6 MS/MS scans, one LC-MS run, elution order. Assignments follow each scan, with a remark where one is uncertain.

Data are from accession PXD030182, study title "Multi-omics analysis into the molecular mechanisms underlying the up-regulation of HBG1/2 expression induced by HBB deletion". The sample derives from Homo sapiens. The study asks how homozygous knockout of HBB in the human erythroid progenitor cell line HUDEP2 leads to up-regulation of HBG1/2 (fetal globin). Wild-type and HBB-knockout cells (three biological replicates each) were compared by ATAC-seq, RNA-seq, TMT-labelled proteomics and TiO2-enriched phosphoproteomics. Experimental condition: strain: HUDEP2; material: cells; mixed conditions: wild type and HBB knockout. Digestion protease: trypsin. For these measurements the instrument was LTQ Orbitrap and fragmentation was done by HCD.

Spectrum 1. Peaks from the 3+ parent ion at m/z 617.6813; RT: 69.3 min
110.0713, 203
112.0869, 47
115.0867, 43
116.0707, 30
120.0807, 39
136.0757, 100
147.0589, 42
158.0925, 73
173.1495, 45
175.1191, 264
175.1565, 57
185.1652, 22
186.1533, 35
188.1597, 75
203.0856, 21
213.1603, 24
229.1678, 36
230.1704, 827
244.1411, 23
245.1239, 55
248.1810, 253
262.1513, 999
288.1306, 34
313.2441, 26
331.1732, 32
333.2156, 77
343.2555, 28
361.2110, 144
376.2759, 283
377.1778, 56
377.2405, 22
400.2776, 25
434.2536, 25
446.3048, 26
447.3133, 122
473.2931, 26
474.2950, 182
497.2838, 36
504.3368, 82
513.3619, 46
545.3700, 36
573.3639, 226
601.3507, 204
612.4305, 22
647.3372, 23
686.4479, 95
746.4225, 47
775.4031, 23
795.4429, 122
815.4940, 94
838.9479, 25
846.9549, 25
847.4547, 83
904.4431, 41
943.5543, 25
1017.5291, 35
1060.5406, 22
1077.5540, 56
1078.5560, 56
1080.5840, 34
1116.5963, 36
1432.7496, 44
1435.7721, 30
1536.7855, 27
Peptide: [+229.1629]-MLVIEQC[+71.0371]K[+229.1629]N[+0.9840]SR (fairly confident)
Protein's organism: Homo sapiens
Interpreted peaks:
110.0713, 203 (unknown)
112.0869, 47 (imm. R-17)
115.0867, 43 (unknown)
116.0707, 30 (unknown)
120.0807, 39 (unknown)
136.0757, 100 (unknown)
147.0589, 42 (unknown)
158.0925, 73 (y1-17)
173.1495, 45 (unknown)
175.1191, 264 (y1)
175.1565, 57 (unknown)
185.1652, 22 (internal LV-28)
186.1533, 35 (unknown)
188.1597, 75 (unknown)
203.0856, 21 (unknown)
213.1603, 24 (internal LV)
229.1678, 36 (unknown)
230.1704, 827 (cleaved tag)
244.1411, 23 (y2-18)
245.1239, 55 (y2-17)
248.1810, 253 (unknown)
262.1513, 999 (y2)
288.1306, 34 (unknown)
313.2441, 26 (unknown)
331.1732, 32 (unknown)
333.2156, 77 (a1)
343.2555, 28 (unknown)
361.2110, 144 (b1)
376.2759, 283 (unknown)
377.1778, 56 (y3)
377.2405, 22 (unknown)
400.2776, 25 (unknown)
434.2536, 25 (unknown)
446.3048, 26 (a2)
447.3133, 122 (unknown)
473.2931, 26 (internal K[+229.1629]N[+0.9840])
474.2950, 182 (b2)
497.2838, 36 (unknown)
504.3368, 82 (unknown)
513.3619, 46 (unknown)
545.3700, 36 (a3)
573.3639, 226 (b3)
601.3507, 204 (unknown)
612.4305, 22 (unknown)
647.3372, 23 (internal C[+71.0371]K[+229.1629]N[+0.9840])
686.4479, 95 (b4)
746.4225, 47 (unknown)
775.4031, 23 (internal QC[+71.0371]K[+229.1629]N[+0.9840])
795.4429, 122 (b9(2+))
815.4940, 94 (b5)
838.9479, 25 (unknown)
846.9549, 25 (unknown)
847.4547, 83 (unknown)
904.4431, 41 (unknown)
943.5543, 25 (b6)
1017.5291, 35 (unknown)
1060.5406, 22 (unknown)
1077.5540, 56 (unknown)
1078.5560, 56 (unknown)
1080.5840, 34 (unknown)
1116.5963, 36 (unknown)
1432.7496, 44 (unknown)
1435.7721, 30 (unknown)
1536.7855, 27 (unknown)

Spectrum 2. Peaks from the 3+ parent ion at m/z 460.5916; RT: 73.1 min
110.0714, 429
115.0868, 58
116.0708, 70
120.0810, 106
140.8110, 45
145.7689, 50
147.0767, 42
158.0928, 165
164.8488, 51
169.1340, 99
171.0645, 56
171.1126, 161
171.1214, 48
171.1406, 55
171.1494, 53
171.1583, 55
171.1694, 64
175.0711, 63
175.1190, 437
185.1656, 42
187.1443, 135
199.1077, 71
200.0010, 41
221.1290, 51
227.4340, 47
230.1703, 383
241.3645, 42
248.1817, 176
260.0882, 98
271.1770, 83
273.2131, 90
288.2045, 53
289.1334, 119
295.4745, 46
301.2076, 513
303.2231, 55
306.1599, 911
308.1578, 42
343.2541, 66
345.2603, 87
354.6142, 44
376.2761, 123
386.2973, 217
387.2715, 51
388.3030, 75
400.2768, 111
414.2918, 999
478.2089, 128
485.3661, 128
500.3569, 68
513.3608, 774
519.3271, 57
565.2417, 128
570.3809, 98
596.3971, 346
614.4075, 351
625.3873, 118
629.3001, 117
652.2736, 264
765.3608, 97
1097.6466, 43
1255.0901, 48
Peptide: (+229.16)-ALVTLSSGDMR as its M+1 isotope (confident)
Calculated mass: 1377.7489 Da | Cleavages seen: 9 of 10 | Protein's organism: Homo sapiens | Stretches of unproven order: G8-D9
Interpreted peaks:
110.0714, 429 (unknown)
115.0868, 58 (unknown)
116.0708, 70 (unknown)
120.0810, 106 (unknown)
140.8110, 45 (unknown)
145.7689, 50 (unknown)
147.0767, 42 (internal SS-28)
158.0928, 165 (y1-17)
164.8488, 51 (unknown)
169.1340, 99 (unknown)
171.0645, 56 (unknown)
171.1126, 161 (unknown)
171.1214, 48 (unknown)
171.1406, 55 (unknown)
171.1494, 53 (unknown)
171.1583, 55 (unknown)
171.1694, 64 (unknown)
175.0711, 63 (internal SS)
175.1190, 437 (y1)
185.1656, 42 (unknown)
187.1443, 135 (unknown)
199.1077, 71 (unknown)
200.0010, 41 (unknown)
221.1290, 51 (unknown)
227.4340, 47 (unknown)
230.1703, 383 (cleaved tag)
241.3645, 42 (unknown)
248.1817, 176 (unknown)
260.0882, 98 (internal SGD)
271.1770, 83 (unknown)
273.2131, 90 (a1)
288.2045, 53 (unknown)
289.1334, 119 (y2-17)
295.4745, 46 (unknown)
301.2076, 513 (b1)
303.2231, 55 (unknown)
306.1599, 911 (y2)
308.1578, 42 (unknown)
343.2541, 66 (unknown)
345.2603, 87 (unknown)
354.6142, 44 (unknown)
376.2761, 123 (unknown)
386.2973, 217 (a2)
387.2715, 51 (unknown)
388.3030, 75 (unknown)
400.2768, 111 (unknown)
414.2918, 999 (b2)
478.2089, 128 (y4)
485.3661, 128 (a3)
500.3569, 68 (unknown)
513.3608, 774 (b3)
519.3271, 57 (unknown)
565.2417, 128 (y5)
570.3809, 98 (unknown)
596.3971, 346 (b4-18)
614.4075, 351 (b4)
625.3873, 118 (unknown)
629.3001, 117 (unknown)
652.2736, 264 (y6)
765.3608, 97 (y7)
1097.6466, 43 (unknown)
1255.0901, 48 (unknown)

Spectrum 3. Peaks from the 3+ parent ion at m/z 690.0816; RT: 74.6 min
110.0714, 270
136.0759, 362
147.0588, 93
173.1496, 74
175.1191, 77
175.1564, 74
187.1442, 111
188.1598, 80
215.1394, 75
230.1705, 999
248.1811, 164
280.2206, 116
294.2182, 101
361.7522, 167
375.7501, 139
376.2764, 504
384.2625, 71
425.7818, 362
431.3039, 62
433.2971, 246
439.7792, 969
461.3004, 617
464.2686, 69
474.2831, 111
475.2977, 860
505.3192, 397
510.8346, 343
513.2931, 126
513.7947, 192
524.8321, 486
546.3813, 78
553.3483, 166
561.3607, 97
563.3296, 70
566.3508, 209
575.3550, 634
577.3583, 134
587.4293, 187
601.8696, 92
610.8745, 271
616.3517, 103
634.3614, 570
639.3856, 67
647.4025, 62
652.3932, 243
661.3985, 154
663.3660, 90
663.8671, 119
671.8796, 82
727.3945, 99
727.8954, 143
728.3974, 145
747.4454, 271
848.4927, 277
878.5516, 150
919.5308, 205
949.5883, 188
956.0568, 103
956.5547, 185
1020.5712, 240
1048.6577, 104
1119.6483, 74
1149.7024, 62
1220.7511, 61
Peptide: (+229.16)-K(+229.16)YQAVTATLEEK(+229.16) (confident)
Calculated mass: 2067.2184 Da | Cleavages seen: 11 of 11 | Cleavage: one end was not made by the enzyme | Stretches of unproven order: none
Interpreted peaks:
110.0714, 270 (unknown)
136.0759, 362 (imm. Y)
147.0588, 93 (unknown)
173.1496, 74 (unknown)
175.1191, 77 (unknown)
175.1564, 74 (unknown)
187.1442, 111 (internal TL-28)
188.1598, 80 (unknown)
215.1394, 75 (internal TL)
230.1705, 999 (cleaved tag)
248.1811, 164 (unknown)
280.2206, 116 (unknown)
294.2182, 101 (b1(2+))
361.7522, 167 (unknown)
375.7501, 139 (b2(2+))
376.2764, 504 (y1)
384.2625, 71 (unknown)
425.7818, 362 (unknown)
431.3039, 62 (unknown)
433.2971, 246 (unknown)
439.7792, 969 (b3(2+))
461.3004, 617 (unknown)
464.2686, 69 (unknown)
474.2831, 111 (unknown)
475.2977, 860 (b4(2+))
505.3192, 397 (y2)
510.8346, 343 (unknown)
513.2931, 126 (unknown)
513.7947, 192 (unknown)
524.8321, 486 (b5(2+))
546.3813, 78 (unknown)
553.3483, 166 (unknown)
561.3607, 97 (unknown)
563.3296, 70 (unknown)
566.3508, 209 (b6-18(2+))
575.3550, 634 (b6(2+))
577.3583, 134 (unknown)
587.4293, 187 (b1)
601.8696, 92 (b7-18(2+))
610.8745, 271 (b7(2+))
616.3517, 103 (y3-18)
634.3614, 570 (y3)
639.3856, 67 (unknown)
647.4025, 62 (unknown)
652.3932, 243 (b8-18(2+))
661.3985, 154 (b8(2+))
663.3660, 90 (unknown)
663.8671, 119 (unknown)
671.8796, 82 (unknown)
727.3945, 99 (unknown)
727.8954, 143 (unknown)
728.3974, 145 (unknown)
747.4454, 271 (y4)
848.4927, 277 (y5)
878.5516, 150 (b3)
919.5308, 205 (y6)
949.5883, 188 (b4)
956.0568, 103 (unknown)
956.5547, 185 (unknown)
1020.5712, 240 (y7)
1048.6577, 104 (b5)
1119.6483, 74 (y8)
1149.7024, 62 (b6)
1220.7511, 61 (b7)

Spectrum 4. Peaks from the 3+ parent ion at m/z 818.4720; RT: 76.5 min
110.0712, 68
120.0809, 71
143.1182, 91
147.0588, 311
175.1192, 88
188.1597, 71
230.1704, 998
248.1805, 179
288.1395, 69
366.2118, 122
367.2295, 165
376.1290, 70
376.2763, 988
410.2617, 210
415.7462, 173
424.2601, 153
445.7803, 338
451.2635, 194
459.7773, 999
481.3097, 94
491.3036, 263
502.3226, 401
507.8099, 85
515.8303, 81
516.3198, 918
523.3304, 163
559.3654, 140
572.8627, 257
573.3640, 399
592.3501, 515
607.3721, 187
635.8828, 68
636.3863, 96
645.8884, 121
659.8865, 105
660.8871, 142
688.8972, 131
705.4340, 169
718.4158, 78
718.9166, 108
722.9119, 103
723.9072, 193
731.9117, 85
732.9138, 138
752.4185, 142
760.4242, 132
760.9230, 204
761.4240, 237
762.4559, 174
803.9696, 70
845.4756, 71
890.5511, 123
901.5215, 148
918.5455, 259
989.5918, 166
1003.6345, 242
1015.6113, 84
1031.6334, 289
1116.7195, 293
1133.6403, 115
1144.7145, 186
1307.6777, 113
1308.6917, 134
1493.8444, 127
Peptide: [+229.1629]-HRPQVAIIC[+71.0371]GSGLGGLTDK[+229.1629] as its M+2 isotope (fairly confident)
Protein's organism: Homo sapiens
Interpreted peaks:
110.0712, 68 (imm. H)
120.0809, 71 (unknown)
143.1182, 91 (unknown)
147.0588, 311 (unknown)
175.1192, 88 (unknown)
188.1597, 71 (unknown)
230.1704, 998 (cleaved tag)
248.1805, 179 (unknown)
288.1395, 69 (internal IC[+71.0371])
366.2118, 122 (b4-17(2+))
367.2295, 165 (b1)
376.1290, 70 (internal C[+71.0371]GSG)
376.2763, 988 (y1)
410.2617, 210 (unknown)
415.7462, 173 (b5-17(2+))
424.2601, 153 (b5(2+))
445.7803, 338 (unknown)
451.2635, 194 (b6-17(2+))
459.7773, 999 (b6(2+))
481.3097, 94 (unknown)
491.3036, 263 (y2)
502.3226, 401 (unknown)
507.8099, 85 (b7-17(2+))
515.8303, 81 (unknown)
516.3198, 918 (b7(2+))
523.3304, 163 (b2)
559.3654, 140 (unknown)
572.8627, 257 (b8(2+))
573.3640, 399 (b8(2+) iso1)
592.3501, 515 (y3)
607.3721, 187 (unknown)
635.8828, 68 (unknown)
636.3863, 96 (unknown)
645.8884, 121 (unknown)
659.8865, 105 (b9(2+))
660.8871, 142 (unknown)
688.8972, 131 (unknown)
705.4340, 169 (y4)
718.4158, 78 (unknown)
718.9166, 108 (unknown)
722.9119, 103 (b11-18(2+))
723.9072, 193 (unknown)
731.9117, 85 (b11(2+))
732.9138, 138 (unknown)
752.4185, 142 (unknown)
760.4242, 132 (b12(2+))
760.9230, 204 (b12(2+) iso1)
761.4240, 237 (b12(2+) iso2)
762.4559, 174 (y5)
803.9696, 70 (unknown)
845.4756, 71 (b14(2+))
890.5511, 123 (a6)
901.5215, 148 (b6-17)
918.5455, 259 (b6)
989.5918, 166 (y8)
1003.6345, 242 (a7)
1015.6113, 84 (unknown)
1031.6334, 289 (b7)
1116.7195, 293 (a8)
1133.6403, 115 (y10)
1144.7145, 186 (b8)
1307.6777, 113 (y11)
1308.6917, 134 (y11 iso1)
1493.8444, 127 (unknown)

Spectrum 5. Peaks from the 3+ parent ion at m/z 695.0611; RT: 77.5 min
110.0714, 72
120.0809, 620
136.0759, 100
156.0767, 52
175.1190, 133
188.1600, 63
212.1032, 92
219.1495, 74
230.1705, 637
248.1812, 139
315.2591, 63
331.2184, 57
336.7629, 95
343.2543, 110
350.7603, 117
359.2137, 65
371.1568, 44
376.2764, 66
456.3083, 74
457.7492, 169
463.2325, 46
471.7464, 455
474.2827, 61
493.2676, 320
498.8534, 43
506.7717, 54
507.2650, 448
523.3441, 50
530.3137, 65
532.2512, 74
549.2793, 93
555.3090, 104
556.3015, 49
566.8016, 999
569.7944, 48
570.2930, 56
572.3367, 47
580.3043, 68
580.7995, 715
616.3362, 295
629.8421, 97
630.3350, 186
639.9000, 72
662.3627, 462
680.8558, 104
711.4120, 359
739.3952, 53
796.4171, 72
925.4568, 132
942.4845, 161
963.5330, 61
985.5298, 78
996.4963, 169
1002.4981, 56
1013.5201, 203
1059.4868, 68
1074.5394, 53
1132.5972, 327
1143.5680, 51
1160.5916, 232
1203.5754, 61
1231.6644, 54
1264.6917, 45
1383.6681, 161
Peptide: (+229.16)-LK(+229.16)PNLGN(-17.03)GADLPNYR (leaning)
Interpreted peaks:
110.0714, 72 (unknown)
120.0809, 620 (unknown)
136.0759, 100 (imm. Y)
156.0767, 52 (unknown)
175.1190, 133 (y1)
188.1600, 63 (unknown)
212.1032, 92 (unknown)
219.1495, 74 (unknown)
230.1705, 637 (cleaved tag)
248.1812, 139 (unknown)
315.2591, 63 (a1)
331.2184, 57 (unknown)
336.7629, 95 (unknown)
343.2543, 110 (b1)
350.7603, 117 (b2(2+))
359.2137, 65 (unknown)
371.1568, 44 (unknown)
376.2764, 66 (unknown)
456.3083, 74 (b4(2+))
457.7492, 169 (unknown)
463.2325, 46 (unknown)
471.7464, 455 (unknown)
474.2827, 61 (unknown)
493.2676, 320 (unknown)
498.8534, 43 (unknown)
506.7717, 54 (unknown)
507.2650, 448 (unknown)
523.3441, 50 (unknown)
530.3137, 65 (unknown)
532.2512, 74 (y4-17)
549.2793, 93 (y4)
555.3090, 104 (unknown)
556.3015, 49 (unknown)
566.8016, 999 (unknown)
569.7944, 48 (unknown)
570.2930, 56 (unknown)
572.3367, 47 (unknown)
580.3043, 68 (unknown)
580.7995, 715 (unknown)
616.3362, 295 (unknown)
629.8421, 97 (unknown)
630.3350, 186 (unknown)
639.9000, 72 (unknown)
662.3627, 462 (y5)
680.8558, 104 (unknown)
711.4120, 359 (b10(2+))
739.3952, 53 (unknown)
796.4171, 72 (unknown)
925.4568, 132 (unknown)
942.4845, 161 (unknown)
963.5330, 61 (unknown)
985.5298, 78 (unknown)
996.4963, 169 (unknown)
1002.4981, 56 (unknown)
1013.5201, 203 (unknown)
1059.4868, 68 (y10)
1074.5394, 53 (unknown)
1132.5972, 327 (unknown)
1143.5680, 51 (unknown)
1160.5916, 232 (unknown)
1203.5754, 61 (unknown)
1231.6644, 54 (unknown)
1264.6917, 45 (unknown)
1383.6681, 161 (y13)

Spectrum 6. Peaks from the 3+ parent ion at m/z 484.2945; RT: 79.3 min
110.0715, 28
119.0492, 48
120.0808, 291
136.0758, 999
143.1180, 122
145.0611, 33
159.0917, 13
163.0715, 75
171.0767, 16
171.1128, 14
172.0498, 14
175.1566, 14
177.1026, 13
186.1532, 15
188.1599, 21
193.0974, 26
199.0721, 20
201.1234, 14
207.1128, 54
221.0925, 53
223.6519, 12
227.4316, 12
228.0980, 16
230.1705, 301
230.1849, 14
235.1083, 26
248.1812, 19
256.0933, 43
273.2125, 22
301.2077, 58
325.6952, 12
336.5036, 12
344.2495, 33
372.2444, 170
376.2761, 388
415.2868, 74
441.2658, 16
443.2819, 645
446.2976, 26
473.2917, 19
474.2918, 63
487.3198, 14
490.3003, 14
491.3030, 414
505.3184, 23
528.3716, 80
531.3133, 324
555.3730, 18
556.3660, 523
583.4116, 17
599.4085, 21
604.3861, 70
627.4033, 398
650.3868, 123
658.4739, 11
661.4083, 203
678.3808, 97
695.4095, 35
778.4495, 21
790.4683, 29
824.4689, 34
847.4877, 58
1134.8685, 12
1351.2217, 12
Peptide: (+229.16)-AAAIAYGLDK(+229.16) (leaning); (+229.16)-AAALAYGLDK(+229.16) (doubtful)
Leucine and isoleucine cannot be told apart here.
Interpreted peaks, taking the likeliest candidate:
110.0715, 28 (unknown)
119.0492, 48 (unknown)
120.0808, 291 (unknown)
136.0758, 999 (imm. Y)
143.1180, 122 (internal GL-28)
145.0611, 33 (unknown)
159.0917, 13 (unknown)
163.0715, 75 (unknown)
171.0767, 16 (unknown)
171.1128, 14 (internal GL)
172.0498, 14 (unknown)
175.1566, 14 (unknown)
177.1026, 13 (unknown)
186.1532, 15 (unknown)
188.1599, 21 (unknown)
193.0974, 26 (internal YG-28)
199.0721, 20 (unknown)
201.1234, 14 (unknown)
207.1128, 54 (internal AY-28)
221.0925, 53 (internal YG)
223.6519, 12 (unknown)
227.4316, 12 (unknown)
228.0980, 16 (unknown)
230.1705, 301 (cleaved tag)
230.1849, 14 (unknown)
235.1083, 26 (internal AY)
248.1812, 19 (unknown)
256.0933, 43 (unknown)
273.2125, 22 (a1)
301.2077, 58 (b1)
325.6952, 12 (unknown)
336.5036, 12 (unknown)
344.2495, 33 (a2)
372.2444, 170 (b2)
376.2761, 388 (y1)
415.2868, 74 (a3)
441.2658, 16 (unknown)
443.2819, 645 (b3)
446.2976, 26 (unknown)
473.2917, 19 (y2-18)
474.2918, 63 (unknown)
487.3198, 14 (unknown)
490.3003, 14 (unknown)
491.3030, 414 (y2)
505.3184, 23 (unknown)
528.3716, 80 (a4)
531.3133, 324 (y8-18(2+))
555.3730, 18 (unknown)
556.3660, 523 (b4)
583.4116, 17 (unknown)
599.4085, 21 (a5)
604.3861, 70 (y3)
627.4033, 398 (b5)
650.3868, 123 (unknown)
658.4739, 11 (unknown)
661.4083, 203 (y4)
678.3808, 97 (unknown)
695.4095, 35 (unknown)
778.4495, 21 (unknown)
790.4683, 29 (b6)
824.4689, 34 (y5)
847.4877, 58 (b7)
1134.8685, 12 (unknown)
1351.2217, 12 (unknown)